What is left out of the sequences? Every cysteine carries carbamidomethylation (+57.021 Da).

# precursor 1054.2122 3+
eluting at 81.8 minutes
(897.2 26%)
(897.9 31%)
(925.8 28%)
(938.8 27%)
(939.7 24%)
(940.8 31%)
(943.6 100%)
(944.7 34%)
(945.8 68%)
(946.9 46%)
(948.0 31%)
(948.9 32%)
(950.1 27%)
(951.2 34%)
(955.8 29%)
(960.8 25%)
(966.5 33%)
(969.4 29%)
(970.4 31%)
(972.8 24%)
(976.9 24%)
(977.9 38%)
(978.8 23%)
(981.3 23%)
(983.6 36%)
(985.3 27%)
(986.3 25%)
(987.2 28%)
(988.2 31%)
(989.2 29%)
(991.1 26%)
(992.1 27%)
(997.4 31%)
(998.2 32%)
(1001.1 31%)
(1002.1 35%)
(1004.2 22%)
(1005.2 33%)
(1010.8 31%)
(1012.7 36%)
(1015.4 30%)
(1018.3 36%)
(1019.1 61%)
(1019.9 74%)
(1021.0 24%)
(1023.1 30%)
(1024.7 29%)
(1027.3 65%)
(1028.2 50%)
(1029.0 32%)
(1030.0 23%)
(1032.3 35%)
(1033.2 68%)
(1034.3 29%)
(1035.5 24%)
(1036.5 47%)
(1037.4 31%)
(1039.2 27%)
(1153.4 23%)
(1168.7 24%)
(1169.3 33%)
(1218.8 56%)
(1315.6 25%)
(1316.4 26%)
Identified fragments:
997.4 → y19++
1168.7 → y22++
Putative peptide: VIQLGTLVDNLTVDPATGDILAGCHPNPMK at M+1
Estimated confidence: 0.30
Precursor neutral mass: 3159.615 Da (M+1 peak)

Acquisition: Cleaved with trypsin. Fragmentation was done with CID. Fragments were measured at unit resolution, so match them within 0.5 m/z.